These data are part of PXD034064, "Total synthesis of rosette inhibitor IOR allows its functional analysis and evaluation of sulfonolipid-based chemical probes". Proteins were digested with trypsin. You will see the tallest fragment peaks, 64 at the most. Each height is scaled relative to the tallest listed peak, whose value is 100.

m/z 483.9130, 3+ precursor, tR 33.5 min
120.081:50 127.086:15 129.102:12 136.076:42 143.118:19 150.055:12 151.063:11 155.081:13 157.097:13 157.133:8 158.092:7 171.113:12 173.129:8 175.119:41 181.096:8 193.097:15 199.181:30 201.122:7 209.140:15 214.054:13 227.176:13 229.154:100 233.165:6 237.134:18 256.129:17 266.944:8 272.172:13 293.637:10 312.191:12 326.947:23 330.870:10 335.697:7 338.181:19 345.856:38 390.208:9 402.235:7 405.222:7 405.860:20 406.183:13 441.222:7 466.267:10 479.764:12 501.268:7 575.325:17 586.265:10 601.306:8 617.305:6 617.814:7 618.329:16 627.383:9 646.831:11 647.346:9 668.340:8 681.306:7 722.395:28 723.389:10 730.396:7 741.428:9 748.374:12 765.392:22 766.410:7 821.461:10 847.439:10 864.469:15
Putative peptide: TM(+15.99)TVHVFGK(+43.01)NTR (0.90)
PTMs: oxidation on M2 and carbamylation on K9
Formula: C61H100N20O19S
Monoisotopic mass: 1448.7194 Da
Precursor mass error: -1.6 ppm
Bonds covered: 6 of 11
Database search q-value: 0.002
From protein: DNA replication licensing factor MCM7 (MCM7, F2TZZ7)
Observed mass: 1448.717 Da
Order not fixed by the main ion series: T1-V4, G8-K9, N10-T11
Peak assignments: 120.081 = immonium F, 158.092 = y1-NH3, 175.119 = y1, 293.637 = b5^2, 338.181 = internal-TVH, 390.208 = y3, 441.222 = internal-HVFG, 501.268 = y8^2, 586.265 = b5, 601.306 = y5-NH3, 618.329 = y5, 748.374 = y6-NH3, 765.392 = y6, 847.439 = y7-NH3, 864.469 = y7